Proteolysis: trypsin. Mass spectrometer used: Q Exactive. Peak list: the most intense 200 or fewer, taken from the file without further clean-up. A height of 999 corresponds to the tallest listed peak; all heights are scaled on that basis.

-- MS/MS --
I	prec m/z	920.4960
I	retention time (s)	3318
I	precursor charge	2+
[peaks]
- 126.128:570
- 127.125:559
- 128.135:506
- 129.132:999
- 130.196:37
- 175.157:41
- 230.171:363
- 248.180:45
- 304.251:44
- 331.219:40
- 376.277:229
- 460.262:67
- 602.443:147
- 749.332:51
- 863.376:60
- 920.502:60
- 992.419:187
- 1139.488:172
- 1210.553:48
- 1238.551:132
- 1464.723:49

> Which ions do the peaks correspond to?
376.277 y1 | 602.443 y3 | 331.219 b1 | 460.262 b2 | 749.332 b4 | 863.376 b5 | 992.419 b6 | 1139.488 b7 | 1238.551 b8 | 1464.723 b10 | 1210.553 a8 | 920.502 parent++ | 230.171 intact tag | 126.128 tag reporter | 127.125 tag reporter | 128.135 tag reporter | 129.132 tag reporter

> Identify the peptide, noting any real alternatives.
[TMT6plex]-TEC[Carbamidomethyl]ENEFVLIK[TMT6plex]
Conf.: high
Also possible: none in contention

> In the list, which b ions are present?
b1, b2, b4, b5, b6, b7, b8 and b10.